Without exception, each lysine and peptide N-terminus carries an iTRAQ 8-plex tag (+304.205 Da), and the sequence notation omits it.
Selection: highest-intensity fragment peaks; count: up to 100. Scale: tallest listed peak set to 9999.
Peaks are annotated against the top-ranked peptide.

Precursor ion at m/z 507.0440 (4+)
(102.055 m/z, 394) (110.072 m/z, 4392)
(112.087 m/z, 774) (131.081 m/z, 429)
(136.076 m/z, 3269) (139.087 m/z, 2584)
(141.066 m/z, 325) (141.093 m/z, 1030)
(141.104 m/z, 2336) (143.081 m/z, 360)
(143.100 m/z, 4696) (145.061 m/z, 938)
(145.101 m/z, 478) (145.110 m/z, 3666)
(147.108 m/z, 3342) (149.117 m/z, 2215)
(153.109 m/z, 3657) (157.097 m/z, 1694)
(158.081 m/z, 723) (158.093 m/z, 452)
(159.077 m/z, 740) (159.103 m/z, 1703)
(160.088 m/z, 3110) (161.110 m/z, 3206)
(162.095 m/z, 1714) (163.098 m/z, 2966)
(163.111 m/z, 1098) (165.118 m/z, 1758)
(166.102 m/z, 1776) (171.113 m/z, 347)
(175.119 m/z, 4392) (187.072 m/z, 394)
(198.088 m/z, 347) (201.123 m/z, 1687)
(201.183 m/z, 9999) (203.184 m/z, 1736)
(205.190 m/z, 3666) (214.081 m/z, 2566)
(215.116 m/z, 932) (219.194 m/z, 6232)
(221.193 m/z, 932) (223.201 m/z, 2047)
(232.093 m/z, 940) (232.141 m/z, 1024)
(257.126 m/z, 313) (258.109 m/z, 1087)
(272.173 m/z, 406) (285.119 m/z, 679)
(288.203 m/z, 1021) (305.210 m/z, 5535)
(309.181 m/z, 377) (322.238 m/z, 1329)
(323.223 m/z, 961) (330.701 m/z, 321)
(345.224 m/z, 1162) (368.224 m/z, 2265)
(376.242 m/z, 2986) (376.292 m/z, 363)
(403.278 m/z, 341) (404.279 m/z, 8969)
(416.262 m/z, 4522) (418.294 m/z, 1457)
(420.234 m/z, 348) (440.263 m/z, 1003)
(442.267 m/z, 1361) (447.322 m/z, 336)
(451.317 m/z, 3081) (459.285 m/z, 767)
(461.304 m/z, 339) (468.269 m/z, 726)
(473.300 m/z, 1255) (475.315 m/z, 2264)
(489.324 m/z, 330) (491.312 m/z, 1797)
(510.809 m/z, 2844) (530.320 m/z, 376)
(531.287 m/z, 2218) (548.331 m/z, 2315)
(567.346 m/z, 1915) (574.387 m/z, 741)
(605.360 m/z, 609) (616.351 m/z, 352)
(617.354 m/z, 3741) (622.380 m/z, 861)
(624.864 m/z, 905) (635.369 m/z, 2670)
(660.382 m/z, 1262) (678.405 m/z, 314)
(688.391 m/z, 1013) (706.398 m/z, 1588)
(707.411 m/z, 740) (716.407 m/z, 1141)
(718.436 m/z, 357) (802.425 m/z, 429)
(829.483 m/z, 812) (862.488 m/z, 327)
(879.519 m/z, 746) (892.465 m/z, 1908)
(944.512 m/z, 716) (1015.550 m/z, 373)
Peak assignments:
y1 +R	175.119
y2 +G	232.141
y3 +L	345.224
y4 +A	416.262
y5 +D	531.287
y7 2+ +GK	510.809
y8 2+ +I	567.346
y9 2+ +D	624.864
y10 2+ +A	660.382
b1 +V	404.279
b2 +S	491.312
b3 +G	548.331
b4 +S	635.369
b5 +A	706.398
b7 +AD	892.465
y1-NH3	158.093
y2-NH3	215.116
y9-NH3 2+	616.351
b2-H2O	473.300
b3-H2O	530.320
b4-H2O	617.354
b5-H2O	688.391
a5	678.405
int(SGS-H2O)	214.081
int(SGS)	232.093
int(AAD)	258.109
int(DIGK)	718.436
imm. R-NH3	112.087
intact tag	305.210
Proposed peptide: VSGSAADIGKDALGR
How sure: 99%
Monoisotopic mass: 2024.1476 Da
Precursor mass error: -0.3 ppm
Measured neutral mass: 2024.147 Da

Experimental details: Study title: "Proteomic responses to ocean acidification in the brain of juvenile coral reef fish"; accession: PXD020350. The sample was taken from Acanthochromis polyacanthus. Proteins were digested with trypsin. MS instrument: Q Exactive HF.